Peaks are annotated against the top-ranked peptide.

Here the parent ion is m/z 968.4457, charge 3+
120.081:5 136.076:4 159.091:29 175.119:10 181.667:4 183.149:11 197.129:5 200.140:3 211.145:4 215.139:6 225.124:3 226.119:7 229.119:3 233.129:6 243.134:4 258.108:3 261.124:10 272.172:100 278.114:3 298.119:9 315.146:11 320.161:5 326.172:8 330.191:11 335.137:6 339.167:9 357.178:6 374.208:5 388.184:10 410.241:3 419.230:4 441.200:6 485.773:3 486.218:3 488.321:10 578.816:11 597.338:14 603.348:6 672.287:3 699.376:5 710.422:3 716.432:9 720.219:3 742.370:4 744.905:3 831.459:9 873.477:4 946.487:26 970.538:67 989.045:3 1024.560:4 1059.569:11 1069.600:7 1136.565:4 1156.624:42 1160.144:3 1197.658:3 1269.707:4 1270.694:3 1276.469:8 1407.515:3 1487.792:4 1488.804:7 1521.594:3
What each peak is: 136.076 imm. Y; 159.091 imm. W; 175.119 y1; 183.149 LP-CO internal; 197.129 VP internal; 211.145 LP internal; 229.119 b2; 233.129 PY-CO internal; 258.108 ADA internal; 261.124 PY internal; 272.172 y2; 315.146 WQ internal; 326.172 PID internal; 374.208 PYL internal; 485.773 y8(2+); 486.218 b5; 597.338 y5; 672.287 b7; 699.376 PYLPID internal; 710.422 y6; 873.477 y7; 970.538 y8; 1069.600 y9; 1197.658 y10; 1276.469 b12; 1407.515 b13
Interpretation: LDADAADC[Carbamidomethyl]DVDDMLWQVPYLPIDPR
How sure: 99%
Could also be: none found
PTMs: carbamidomethylation on C8 | Formula: C127H191N31O43S2 | Monoisotopic mass: 2902.3153 Da | Error: -0.0 ppm | Explained intensity: 55% | Bonds covered: 13 of 24 | Source protein: 2-isopropylmalate synthase (leuA, P9WQB3) | Position in protein: 392-416 | Organism: Mycobacterium tuberculosis | Precursor neutral mass: 2902.315 Da | Stretches of unproven order: L1-D2, A3-A5, A6-D7, C8-D12, L14-W15, P21-D23

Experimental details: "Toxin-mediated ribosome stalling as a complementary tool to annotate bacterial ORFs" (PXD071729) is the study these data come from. Sample species: Mycobacterium tuberculosis H37Rv. Digestion enzyme: trypsin. The instrument in this experiment was Orbitrap Eclipse.